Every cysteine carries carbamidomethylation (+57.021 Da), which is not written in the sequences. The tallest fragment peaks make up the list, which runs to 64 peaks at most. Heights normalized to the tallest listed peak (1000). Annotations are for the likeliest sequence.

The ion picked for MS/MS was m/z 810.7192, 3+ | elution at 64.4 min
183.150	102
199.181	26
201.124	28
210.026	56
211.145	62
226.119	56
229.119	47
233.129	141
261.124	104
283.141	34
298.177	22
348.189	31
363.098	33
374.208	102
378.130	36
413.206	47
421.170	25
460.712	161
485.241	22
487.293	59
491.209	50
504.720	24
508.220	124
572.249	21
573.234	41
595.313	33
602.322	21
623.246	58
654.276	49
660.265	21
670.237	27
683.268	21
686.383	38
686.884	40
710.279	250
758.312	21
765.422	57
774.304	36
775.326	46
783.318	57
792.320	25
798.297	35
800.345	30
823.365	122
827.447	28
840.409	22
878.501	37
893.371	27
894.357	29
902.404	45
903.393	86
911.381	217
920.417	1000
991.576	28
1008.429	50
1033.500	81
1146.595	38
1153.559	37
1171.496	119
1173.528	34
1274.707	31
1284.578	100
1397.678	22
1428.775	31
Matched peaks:
m/z 348.19: y3
m/z 508.22: y4
m/z 623.25: y5
m/z 710.28: y6
m/z 823.37: y7
m/z 920.42: y8
m/z 460.71: y8^2+
m/z 1033.50: y9
m/z 1146.60: y10
m/z 229.12: b2
m/z 654.28: b5
m/z 783.32: b6
m/z 911.38: b7
m/z 1008.43: b8
m/z 1171.50: b9
m/z 1284.58: b10
m/z 1397.68: b11
m/z 902.40: y8-H2O
m/z 903.39: y8-NH3
m/z 893.37: b7-H2O
m/z 894.36: b7-NH3
m/z 201.12: a2
m/z 183.15: internal-IP-CO
m/z 211.15: internal-IP
m/z 226.12: internal-QP
m/z 233.13: internal-PY-CO
m/z 261.12: internal-PY
m/z 298.18: internal-PLS
m/z 363.10: internal-SDC
m/z 374.21: internal-PYI
m/z 378.13: internal-DFD
m/z 413.21: internal-PLSD
m/z 421.17: internal-YEQ
m/z 487.29: internal-PYIL
m/z 573.23: internal-PLSDC
m/z 660.27: internal-PLSDCS
Hits:
1) LDFDYEQPYILIPLSDCSNK | 99%
Mods: only the fixed ones; Calculated mass: 2429.1461 Da; Error: -4.2 ppm; Bond coverage: 14 of 19; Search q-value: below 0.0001; Source protein: GST N-terminal domain-containing protein (FUG_LOCUS402578, A0A4E9DP74); Protein positions: 112-131; Observed mass: 2429.136 Da; Order not shown by the fragments: L1-D2, F3-Y5, S18-K20

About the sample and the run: This one is from Fusarium graminearum. Digestion enzyme: trypsin. Acquisition instrument: Q Exactive.